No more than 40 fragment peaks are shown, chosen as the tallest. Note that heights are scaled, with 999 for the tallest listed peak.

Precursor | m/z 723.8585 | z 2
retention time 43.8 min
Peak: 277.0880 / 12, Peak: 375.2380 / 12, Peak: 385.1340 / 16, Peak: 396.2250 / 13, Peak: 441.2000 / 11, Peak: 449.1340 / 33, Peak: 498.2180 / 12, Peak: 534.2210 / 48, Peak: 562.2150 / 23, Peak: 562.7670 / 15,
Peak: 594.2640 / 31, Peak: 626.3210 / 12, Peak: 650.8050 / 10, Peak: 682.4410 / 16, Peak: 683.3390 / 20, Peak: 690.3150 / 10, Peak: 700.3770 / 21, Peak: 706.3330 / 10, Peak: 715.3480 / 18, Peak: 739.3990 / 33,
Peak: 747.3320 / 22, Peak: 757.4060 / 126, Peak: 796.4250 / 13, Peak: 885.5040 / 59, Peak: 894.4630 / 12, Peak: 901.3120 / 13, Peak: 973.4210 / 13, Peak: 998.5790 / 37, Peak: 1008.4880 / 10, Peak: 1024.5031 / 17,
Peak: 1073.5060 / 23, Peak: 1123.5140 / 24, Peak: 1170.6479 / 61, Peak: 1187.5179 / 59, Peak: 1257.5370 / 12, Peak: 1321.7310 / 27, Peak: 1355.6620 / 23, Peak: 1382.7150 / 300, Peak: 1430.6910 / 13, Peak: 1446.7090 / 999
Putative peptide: M[Oxidation]EGDLKGPEVDIK (99%)
Chemical formula: C61H103N15O23S | Monoisotopic mass: 1445.7072 Da | Precursor error: -3.3 ppm | Matched intensity: 73% | Bond coverage: 8 of 12 | Taxon: Homo sapiens | Order taken from the database: M1-E2, G3-D4, P8-E9, V10-D11
Interpreted peaks: [(700.38, "y6"), (757.41, "y7"), (885.50, "y8"), (998.58, "y9"), (1170.65, "y11"), (277.09, "b2"), (449.13, "b4"), (562.22, "b5"), (690.32, "b6"), (747.33, "b7"), (973.42, "b9"), (1187.52, "b11"), (594.26, "b11++"), (650.81, "b12++"), (739.40, "y7-H2O"), (385.13, "b4-CH4SO"), (498.22, "b5-CH4SO"), (534.22, "a5"), (715.35, "prec-NH3++"), (1446.71, "prec")]

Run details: Organism(s): Homo sapiens. Conditions of this sample: material: esophageal biopsy. Enzyme: trypsin. Spectrometer: timsTOF Pro 2.